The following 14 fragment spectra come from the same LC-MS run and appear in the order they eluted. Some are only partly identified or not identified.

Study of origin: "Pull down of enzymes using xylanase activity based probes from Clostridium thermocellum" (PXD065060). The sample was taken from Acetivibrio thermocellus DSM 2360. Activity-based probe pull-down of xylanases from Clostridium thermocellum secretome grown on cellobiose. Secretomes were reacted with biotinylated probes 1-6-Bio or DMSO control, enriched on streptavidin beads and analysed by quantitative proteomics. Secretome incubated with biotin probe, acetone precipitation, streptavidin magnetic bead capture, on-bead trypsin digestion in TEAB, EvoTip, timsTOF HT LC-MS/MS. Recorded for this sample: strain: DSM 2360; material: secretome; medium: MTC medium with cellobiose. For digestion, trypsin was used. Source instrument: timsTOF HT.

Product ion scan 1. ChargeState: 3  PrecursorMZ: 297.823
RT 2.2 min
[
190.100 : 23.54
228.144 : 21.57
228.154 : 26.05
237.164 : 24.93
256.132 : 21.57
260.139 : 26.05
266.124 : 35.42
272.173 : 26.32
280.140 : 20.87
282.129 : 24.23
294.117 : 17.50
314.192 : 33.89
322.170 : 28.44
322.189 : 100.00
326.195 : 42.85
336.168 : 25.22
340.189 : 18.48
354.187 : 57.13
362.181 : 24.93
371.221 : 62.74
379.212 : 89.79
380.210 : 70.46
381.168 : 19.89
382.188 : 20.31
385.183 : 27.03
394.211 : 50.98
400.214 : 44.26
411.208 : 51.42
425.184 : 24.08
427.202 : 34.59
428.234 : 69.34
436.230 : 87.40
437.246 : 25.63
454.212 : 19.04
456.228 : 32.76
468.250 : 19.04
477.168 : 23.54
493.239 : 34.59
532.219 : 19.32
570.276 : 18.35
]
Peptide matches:
- GR[Methyl]GGGGGGFR (prob. 25%)
Neutral mass: 890.447 Da
Fragment assignments: b2 (228.144) | y2 (322.189) | y3-NH3 (362.181) | y3 (379.212) | b5-NH3 (382.188) | a6 (428.234) | y4 (436.230) | b6 (456.228) | b8 (570.276)

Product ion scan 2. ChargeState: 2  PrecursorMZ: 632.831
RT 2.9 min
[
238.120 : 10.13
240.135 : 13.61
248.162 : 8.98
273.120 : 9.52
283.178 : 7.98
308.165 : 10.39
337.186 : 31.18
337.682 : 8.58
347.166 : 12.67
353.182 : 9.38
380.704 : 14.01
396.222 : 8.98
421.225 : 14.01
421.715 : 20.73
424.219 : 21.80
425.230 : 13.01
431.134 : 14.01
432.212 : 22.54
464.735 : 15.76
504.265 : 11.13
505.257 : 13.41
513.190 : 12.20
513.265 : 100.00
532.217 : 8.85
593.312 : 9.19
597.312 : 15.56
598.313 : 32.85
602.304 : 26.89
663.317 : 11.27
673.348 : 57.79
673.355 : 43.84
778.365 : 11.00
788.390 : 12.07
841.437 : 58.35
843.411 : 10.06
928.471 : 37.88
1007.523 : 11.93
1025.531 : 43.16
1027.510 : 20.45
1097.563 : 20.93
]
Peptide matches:
- APAPSPAPAQETK (prob. 99%)
Monoisotopic mass: 1263.6459 Da | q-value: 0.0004 | Taxon: Acetivibrio thermocellus | Neutral mass: 1263.647 Da | Termini: one end was not made by the enzyme | Order not shown by the fragments: P2-A3, P6-A7, P8-A9, Q10-E11, T12-K13
Fragment assignments: b3 (240.135) | y2 (248.162) | b4 (337.186) | int PAPS (353.182) | a5 (396.222) | y8++ (421.225) | b5 (424.219) | y9++ (464.735) | y10-H2O++ (504.265) | y4 (505.257) | y10++ (513.265) | y12++ (597.312) | y6 (673.355) | y8 (841.437) | y9 (928.471) | y10-H2O (1007.523) | y10 (1025.531)

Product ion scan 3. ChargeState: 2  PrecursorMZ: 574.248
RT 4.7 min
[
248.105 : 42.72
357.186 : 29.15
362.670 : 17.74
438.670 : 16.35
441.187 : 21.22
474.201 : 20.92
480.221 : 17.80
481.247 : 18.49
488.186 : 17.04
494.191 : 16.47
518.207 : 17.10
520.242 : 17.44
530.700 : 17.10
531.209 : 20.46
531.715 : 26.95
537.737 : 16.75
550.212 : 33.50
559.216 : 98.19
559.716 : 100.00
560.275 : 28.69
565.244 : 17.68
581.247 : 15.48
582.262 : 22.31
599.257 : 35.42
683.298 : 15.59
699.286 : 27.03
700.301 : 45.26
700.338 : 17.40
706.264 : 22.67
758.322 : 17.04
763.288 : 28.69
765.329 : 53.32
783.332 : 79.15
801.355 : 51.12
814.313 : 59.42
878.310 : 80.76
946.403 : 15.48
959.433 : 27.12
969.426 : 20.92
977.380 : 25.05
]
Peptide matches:
- GLVDGMGM[Oxidation]QSH (prob. 75%)
- GLVDGM[Oxidation]GMQSH (prob. 15%)
- GLVDGMGMQSH[Oxidation] (prob. 5%)
Taxon: Acetivibrio thermocellus | Neutral mass: 1146.481 Da
Fragment assignments, assuming the first: y4 (518.207) | p-H2O++ (565.244) | y7-CH4SO (699.286) | y6 (706.264) | y7 (763.288) | y8-CH4SO (814.313) | y8 (878.310) | y9 (977.380)

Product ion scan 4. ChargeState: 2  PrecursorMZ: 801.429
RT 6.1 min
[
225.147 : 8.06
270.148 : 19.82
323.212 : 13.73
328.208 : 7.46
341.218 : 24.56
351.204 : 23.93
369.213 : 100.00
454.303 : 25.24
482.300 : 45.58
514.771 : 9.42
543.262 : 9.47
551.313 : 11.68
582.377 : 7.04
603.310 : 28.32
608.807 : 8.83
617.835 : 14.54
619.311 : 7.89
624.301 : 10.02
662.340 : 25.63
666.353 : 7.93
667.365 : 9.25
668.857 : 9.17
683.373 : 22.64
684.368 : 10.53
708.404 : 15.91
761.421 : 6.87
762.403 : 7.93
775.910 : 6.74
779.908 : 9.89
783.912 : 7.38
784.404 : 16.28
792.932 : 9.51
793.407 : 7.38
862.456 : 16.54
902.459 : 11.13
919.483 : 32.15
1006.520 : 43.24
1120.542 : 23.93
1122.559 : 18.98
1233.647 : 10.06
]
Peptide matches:
- [Delta:H(2)C(2)]-VGSVLNSGTVNNSSIK (prob. 90%)
Monoisotopic mass: 1600.8420 Da | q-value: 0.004 | Taxon: Acetivibrio thermocellus | Neutral mass: 1600.843 Da | Order not shown by the fragments: V1-S3, N11-K16
Fragment assignments: b3 (270.148) | a4 (341.218) | b4-H2O (351.204) | b4 (369.213) | a5 (454.303) | b5 (482.300) | y12-NH3++ (608.807) | y6 (662.340) | b7-NH3 (666.353) | b7 (683.373) | y7 (761.421) | y8 (862.456) | y9-NH3 (902.459) | y9 (919.483) | y10 (1006.520) | y11 (1120.542) | y12 (1233.647)

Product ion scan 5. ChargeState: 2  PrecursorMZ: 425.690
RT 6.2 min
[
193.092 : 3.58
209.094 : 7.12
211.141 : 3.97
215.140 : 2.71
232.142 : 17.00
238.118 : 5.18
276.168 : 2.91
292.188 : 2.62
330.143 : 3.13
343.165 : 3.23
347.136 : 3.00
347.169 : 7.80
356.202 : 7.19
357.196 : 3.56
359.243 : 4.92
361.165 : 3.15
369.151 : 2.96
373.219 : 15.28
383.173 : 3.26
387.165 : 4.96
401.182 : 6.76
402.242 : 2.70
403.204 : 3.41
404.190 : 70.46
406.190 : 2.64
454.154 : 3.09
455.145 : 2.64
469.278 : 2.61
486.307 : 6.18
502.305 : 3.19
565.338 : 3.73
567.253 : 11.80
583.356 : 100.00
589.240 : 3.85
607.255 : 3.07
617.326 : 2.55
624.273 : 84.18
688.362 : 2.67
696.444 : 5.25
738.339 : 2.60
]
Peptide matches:
- EPGYGN[Deamidated]GR (prob. 99%)
Monoisotopic mass: 849.3617 Da | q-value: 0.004 | Taxon: Acetivibrio thermocellus | Neutral mass: 849.365 Da | Order not shown by the fragments: G7-R8
Fragment assignments: b2-H2O (209.094) | y2 (232.142) | y3-NH3 (330.143) | y3 (347.169) | y7++ (361.165) | y4-NH3 (387.165) | y4 (404.190) | y5 (567.253) | y6-NH3 (607.255) | y6 (624.273)

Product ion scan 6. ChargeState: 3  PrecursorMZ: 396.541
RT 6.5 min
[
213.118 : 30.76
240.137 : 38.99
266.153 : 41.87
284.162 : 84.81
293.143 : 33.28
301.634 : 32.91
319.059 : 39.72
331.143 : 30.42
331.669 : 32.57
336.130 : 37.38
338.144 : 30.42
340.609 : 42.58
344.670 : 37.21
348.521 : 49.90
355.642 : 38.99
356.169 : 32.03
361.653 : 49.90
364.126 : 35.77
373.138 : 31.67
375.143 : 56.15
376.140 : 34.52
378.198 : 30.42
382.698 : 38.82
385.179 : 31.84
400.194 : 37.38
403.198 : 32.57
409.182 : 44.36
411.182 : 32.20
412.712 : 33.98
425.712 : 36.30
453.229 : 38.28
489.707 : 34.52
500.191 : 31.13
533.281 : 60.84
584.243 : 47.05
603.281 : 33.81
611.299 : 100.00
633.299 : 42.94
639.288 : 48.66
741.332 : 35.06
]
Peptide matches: unassigned
Neutral mass: 1186.601 Da

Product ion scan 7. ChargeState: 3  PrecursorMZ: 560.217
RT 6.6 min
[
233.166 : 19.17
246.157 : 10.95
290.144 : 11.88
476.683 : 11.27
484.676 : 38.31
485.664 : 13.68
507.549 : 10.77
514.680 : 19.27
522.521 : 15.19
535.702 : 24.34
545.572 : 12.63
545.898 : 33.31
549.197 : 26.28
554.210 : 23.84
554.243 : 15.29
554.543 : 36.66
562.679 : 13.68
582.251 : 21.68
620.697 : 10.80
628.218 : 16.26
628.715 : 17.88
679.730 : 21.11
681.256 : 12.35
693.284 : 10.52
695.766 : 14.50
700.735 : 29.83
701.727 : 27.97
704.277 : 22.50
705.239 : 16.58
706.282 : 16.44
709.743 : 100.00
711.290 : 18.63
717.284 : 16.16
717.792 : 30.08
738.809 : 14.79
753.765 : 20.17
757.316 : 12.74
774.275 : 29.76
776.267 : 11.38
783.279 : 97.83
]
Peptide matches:
- LFYNDYNEYEDR + a calcium ion in place of two protons (+37.947 Da) (site open) (prob. 90%)
Taxon: Acetivibrio thermocellus | Neutral mass: 1677.629 Da
Fragment assignments: a2 (233.166) | y2 (290.144) | y11+++ (522.521) | p-H2O+++ (554.210) | p-NH3+++ (554.543) | y8-NH3++ (562.679) | y4 (582.251) | y9++ (628.218) | y9++ isotope (628.715) | y5-H2O (693.284) | y10-H2O++ (700.735) | y10++ (709.743) | y5 (711.290) | y11-H2O++ (774.275) | y11++ (783.279)

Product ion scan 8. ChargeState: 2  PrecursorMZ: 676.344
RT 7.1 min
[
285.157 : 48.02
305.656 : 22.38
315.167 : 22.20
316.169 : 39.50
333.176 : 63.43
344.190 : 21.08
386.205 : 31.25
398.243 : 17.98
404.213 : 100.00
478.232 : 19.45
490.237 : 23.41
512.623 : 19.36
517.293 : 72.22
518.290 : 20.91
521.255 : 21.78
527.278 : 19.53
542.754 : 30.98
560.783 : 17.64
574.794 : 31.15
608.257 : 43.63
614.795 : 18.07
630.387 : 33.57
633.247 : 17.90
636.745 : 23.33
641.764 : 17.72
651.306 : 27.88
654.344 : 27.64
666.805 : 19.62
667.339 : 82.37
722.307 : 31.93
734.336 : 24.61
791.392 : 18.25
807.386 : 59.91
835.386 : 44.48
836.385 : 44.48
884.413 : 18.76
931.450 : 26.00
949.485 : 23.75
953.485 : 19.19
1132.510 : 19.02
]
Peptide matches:
- ANVIADNLIAEGK with an aluminium ion in place of three protons (+23.958 Da) (unlocalised) (prob. 90%)
Taxon: Acetivibrio thermocellus | Neutral mass: 1350.673 Da
Fragment assignments: b3 (285.157) | y3-H2O (315.167) | y3 (333.176) | y4-H2O (386.205) | b4 (398.243) | y4 (404.213) | y5 (517.293) | y11-H2O++ (574.794) | b6 (608.257) | y6 (630.387) | p-H2O++ (667.339) | b7 (722.307) | b8 (835.386) | b8 isotope (836.385) | b9-NH3 (931.450)

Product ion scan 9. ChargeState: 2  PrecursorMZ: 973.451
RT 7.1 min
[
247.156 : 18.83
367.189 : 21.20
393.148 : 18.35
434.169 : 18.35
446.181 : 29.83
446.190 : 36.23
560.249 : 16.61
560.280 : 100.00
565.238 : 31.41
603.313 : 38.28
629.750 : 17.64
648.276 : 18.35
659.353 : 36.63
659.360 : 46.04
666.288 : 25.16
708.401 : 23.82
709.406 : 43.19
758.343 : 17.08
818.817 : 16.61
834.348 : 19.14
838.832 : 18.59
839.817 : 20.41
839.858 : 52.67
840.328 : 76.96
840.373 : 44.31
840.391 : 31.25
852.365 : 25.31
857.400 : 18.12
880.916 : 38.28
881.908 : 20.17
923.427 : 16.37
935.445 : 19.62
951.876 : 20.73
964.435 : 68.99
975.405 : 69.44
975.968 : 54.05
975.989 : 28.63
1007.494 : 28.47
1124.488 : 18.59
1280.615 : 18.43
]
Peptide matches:
- N[Ammonia-loss]AHSATTWSGQYVGGAEAR (prob. 30%)
Neutral mass: 1944.887 Da
Fragment assignments: b4 (393.148) | b5-H2O (446.181) | y6 (560.280) | b6 (565.238) | b7-H2O (648.276) | y7 (659.353) | b7 (666.288) | b8-H2O (834.348) | b8 (852.365) | y17-NH3++ (880.916) | p-H2O++ (964.435) | y10 (1007.494) | b11 (1124.488) | y12 (1280.615)

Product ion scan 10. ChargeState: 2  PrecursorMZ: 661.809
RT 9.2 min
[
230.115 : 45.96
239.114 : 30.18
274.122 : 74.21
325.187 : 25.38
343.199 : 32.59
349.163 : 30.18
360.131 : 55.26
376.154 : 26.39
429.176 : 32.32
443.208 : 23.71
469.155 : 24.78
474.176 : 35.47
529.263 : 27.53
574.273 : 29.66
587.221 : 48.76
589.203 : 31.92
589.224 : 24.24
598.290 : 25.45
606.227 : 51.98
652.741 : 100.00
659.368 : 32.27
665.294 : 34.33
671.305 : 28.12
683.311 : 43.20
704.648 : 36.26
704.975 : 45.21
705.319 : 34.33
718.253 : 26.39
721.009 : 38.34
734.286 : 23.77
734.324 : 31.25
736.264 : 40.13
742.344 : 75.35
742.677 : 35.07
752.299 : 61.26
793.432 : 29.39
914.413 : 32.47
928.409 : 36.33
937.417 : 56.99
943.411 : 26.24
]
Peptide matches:
- AASILNFC[Carbamidomethyl]AQNN (prob. 65%)
Neutral mass: 1321.603 Da
Fragment assignments: b3 (230.115) | b4-H2O (325.187) | b4 (343.199) | y4-NH3 (429.176) | y5-NH3 (589.203) | y5 (606.227) | y6-NH3 (736.264)

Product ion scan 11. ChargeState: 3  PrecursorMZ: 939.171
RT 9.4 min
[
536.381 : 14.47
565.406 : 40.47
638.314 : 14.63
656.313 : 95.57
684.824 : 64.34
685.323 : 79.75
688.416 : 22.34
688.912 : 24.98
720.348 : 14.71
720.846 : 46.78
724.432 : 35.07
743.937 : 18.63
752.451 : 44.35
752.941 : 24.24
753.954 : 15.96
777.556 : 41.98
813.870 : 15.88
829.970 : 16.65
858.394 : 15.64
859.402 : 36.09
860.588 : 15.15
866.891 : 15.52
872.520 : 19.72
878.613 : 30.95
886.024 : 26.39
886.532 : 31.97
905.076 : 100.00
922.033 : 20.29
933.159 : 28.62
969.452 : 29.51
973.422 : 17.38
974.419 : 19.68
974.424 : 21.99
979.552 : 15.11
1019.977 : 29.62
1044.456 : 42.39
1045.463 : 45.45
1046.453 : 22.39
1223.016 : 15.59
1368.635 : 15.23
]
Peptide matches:
- IKPLIIVTPNTN[Deamidated]AAGPGIADGYENFTK (prob. 45%)
- IKPLIIVTPN[Deamidated]TNAAGPGIADGYENFTK (prob. 40%)
Taxon: Acetivibrio thermocellus | Neutral mass: 2814.491 Da
Fragment assignments, assuming the first: int PLIIV (536.381) | b5 (565.406) | y5 (638.314) | y12++ (656.313) | y13++ (684.824) | y13++ isotope (685.323) | b13++ (688.912) | y14++ (720.348) | b14++ (724.432) | b15-H2O++ (743.937) | b15++ (752.941) | b7 (777.556) | b17++ (829.970) | y7 (858.394) | b8-H2O (860.588) | b8 (878.613) | b18++ (886.532) | b19++ (922.033) | p-H2O+++ (933.159) | y19++ (969.452) | y8 (973.422) | y8 isotope (974.419) | b20++ (979.552) | y20++ (1019.977) | y9 (1044.456) | y9 isotope (1045.463) | y13 (1368.635)

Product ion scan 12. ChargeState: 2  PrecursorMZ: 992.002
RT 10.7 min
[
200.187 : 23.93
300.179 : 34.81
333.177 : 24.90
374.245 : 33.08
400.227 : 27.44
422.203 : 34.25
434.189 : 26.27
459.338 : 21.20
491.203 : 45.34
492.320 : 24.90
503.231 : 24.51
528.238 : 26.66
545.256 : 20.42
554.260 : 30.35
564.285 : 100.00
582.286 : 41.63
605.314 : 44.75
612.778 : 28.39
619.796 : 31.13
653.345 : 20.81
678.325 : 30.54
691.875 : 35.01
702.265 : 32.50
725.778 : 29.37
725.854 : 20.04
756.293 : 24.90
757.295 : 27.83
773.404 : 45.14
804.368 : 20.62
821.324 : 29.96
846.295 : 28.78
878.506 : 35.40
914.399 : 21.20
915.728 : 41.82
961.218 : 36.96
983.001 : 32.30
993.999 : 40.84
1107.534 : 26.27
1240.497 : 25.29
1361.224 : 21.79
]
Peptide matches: no reliable match
Neutral mass: 1981.989 Da

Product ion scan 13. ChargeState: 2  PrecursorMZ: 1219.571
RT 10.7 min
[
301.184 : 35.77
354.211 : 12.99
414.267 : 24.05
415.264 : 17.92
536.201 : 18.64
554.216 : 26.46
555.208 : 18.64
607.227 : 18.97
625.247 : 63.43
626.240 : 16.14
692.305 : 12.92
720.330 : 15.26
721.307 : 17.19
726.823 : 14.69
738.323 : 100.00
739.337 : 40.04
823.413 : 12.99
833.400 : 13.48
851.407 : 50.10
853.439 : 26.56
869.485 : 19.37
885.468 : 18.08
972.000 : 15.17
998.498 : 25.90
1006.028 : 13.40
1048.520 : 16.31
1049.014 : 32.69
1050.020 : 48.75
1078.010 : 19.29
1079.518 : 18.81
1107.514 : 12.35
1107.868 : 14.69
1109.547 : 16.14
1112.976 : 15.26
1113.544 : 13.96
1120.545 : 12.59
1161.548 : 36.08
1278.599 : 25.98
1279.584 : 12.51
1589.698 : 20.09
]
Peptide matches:
- [Delta:H(2)C(2)]-EADPDALLFYNDYNIEDLGPK (prob. 85%)
Monoisotopic mass: 2437.1325 Da | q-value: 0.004 | Taxon: Acetivibrio thermocellus | Neutral mass: 2437.127 Da | Order not shown by the fragments: E1-D3, P4-D5, N11-D12, N14-D17, G19-K21
Fragment assignments: y3 (301.184) | y4 (414.267) | b5-H2O (536.201) | b5 (554.216) | b6-H2O (607.227) | b6 (625.247) | b7-H2O (720.330) | b7 (738.323) | b8-H2O (833.400) | b8 (851.407) | y8 (885.468) | b9 (998.498) | y9 (1048.520) | y18++ (1049.014) | b10 (1161.548)

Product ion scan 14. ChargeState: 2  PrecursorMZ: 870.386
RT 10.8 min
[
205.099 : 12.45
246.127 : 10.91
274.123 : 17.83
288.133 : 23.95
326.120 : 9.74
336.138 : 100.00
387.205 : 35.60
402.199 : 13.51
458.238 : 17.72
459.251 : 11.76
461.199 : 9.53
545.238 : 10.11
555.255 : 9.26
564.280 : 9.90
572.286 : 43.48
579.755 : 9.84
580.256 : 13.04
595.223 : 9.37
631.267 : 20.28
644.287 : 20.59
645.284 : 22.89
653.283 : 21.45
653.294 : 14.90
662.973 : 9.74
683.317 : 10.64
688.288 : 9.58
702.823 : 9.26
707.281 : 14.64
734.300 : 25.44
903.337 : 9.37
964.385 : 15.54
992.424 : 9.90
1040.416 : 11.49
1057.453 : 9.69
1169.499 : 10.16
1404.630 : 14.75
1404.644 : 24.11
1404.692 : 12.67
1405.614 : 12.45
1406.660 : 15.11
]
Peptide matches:
- IC[Carbamidomethyl]LANPNC[Carbamidomethyl]NTFVMW (prob. 99%)
Monoisotopic mass: 1738.7630 Da | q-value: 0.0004 | Taxon: Acetivibrio thermocellus | Neutral mass: 1738.757 Da | Termini: one end was not made by the enzyme | Order not shown by the fragments: I1-C2, P6-N9, T10-V12
Fragment assignments: y1 (205.099) | a2 (246.127) | b2 (274.123) | y2 (336.138) | b3 (387.205) | b4 (458.238) | b5-NH3 (555.255) | b5 (572.286) | y5 (683.317) | b9-NH3 (1040.416) | b9 (1057.453) | b12 (1404.644)